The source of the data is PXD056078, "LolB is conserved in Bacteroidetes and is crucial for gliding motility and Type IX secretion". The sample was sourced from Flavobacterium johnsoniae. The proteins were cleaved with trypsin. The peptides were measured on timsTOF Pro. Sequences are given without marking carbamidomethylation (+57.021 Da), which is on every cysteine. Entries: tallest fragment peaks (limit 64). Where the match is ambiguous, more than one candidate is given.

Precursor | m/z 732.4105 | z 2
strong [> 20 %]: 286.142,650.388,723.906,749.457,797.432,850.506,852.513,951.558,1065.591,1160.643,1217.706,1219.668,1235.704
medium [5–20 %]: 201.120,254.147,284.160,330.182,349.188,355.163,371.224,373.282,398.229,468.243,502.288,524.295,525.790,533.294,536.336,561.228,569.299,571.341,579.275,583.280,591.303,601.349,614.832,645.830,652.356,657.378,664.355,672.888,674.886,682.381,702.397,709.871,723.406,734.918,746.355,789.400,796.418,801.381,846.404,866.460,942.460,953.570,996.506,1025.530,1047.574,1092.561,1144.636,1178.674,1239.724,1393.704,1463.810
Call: N[Deamidated]LGLNTTVNYILK, 95%
Modifications: deamidation on N1
Chemical formula: C66H110N16O21
Intensity explained: 56%
Bonds covered: 10 of 12
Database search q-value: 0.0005
Protein match: Transporter (SAMN05444388_102590, A0A1M5JLB0)
Annotation:
373.282: y3
536.336: y4
650.388: y5
749.457: y6
850.506: y7
951.558: y8
1065.591: y9
533.294: y9^2
1178.674: y10
1235.704: y11
674.886: y12^2
286.142: b3
1047.574: y9-18
524.295: y9-18^2
1217.706: y11-18
796.418: b8-18
201.120: a2
723.406: p-18^2
723.906: p-17^2
1463.810: p